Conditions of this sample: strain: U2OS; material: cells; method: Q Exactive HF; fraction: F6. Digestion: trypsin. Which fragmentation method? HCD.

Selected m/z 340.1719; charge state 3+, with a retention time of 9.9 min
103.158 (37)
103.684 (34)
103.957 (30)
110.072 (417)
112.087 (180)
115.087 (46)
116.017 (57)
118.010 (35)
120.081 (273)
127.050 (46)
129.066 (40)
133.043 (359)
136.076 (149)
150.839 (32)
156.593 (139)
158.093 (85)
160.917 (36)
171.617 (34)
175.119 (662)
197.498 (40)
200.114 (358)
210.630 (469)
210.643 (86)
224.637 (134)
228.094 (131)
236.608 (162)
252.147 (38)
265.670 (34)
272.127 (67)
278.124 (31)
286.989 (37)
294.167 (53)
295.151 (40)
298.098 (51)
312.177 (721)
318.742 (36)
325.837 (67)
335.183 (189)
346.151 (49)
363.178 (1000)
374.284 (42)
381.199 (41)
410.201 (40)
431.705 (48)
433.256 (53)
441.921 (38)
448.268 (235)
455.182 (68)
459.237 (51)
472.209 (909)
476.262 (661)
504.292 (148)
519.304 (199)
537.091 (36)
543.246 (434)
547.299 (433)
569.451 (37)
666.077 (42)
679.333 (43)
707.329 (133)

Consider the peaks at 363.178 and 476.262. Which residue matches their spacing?
Difference 113.084, in line with leucine or isoleucine (L/I) (residue mass 113.084).

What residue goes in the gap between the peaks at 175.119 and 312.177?
The observed gap, 137.058, agrees with the residue mass of histidine (H), 137.059.

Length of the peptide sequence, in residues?
Residue count: 7.

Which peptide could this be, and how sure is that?
#1 (carb)-RYLAC(cam)HR, high

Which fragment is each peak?
b2 at 363.178, y3 at 472.209, y2 at 312.177, y1 at 175.119, b3 at 476.262, y4 at 543.246, b4 at 547.299, Imm-H at 110.072, Imm-C(cam) at 133.043, b1 at 200.114, a3 at 448.268, a4 at 519.304, a2 at 335.183, Imm-R-NH3 at 112.087, y3^2 at 236.608, Imm-Y at 136.076, y2^2 at 156.593, b5 at 707.329, y3-NH3^2 at 228.094, y1-NH3 at 158.093, y3-NH3 at 455.182, y4^2 at 272.127, y2-H2O at 294.167, internal-C(cam)H at 298.098, b3-NH3 at 459.237, b2-NH3 at 346.151, a5 at 679.333, y2-NH3 at 295.151, y6^2 at 410.201

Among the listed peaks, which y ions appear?
y1, y2, y3, y4 and y6.

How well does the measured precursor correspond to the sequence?
Using the theoretical m/z of 340.1715, one obtains an error of +1.2 ppm.

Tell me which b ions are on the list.
b1, b2, b3, b4 and b5.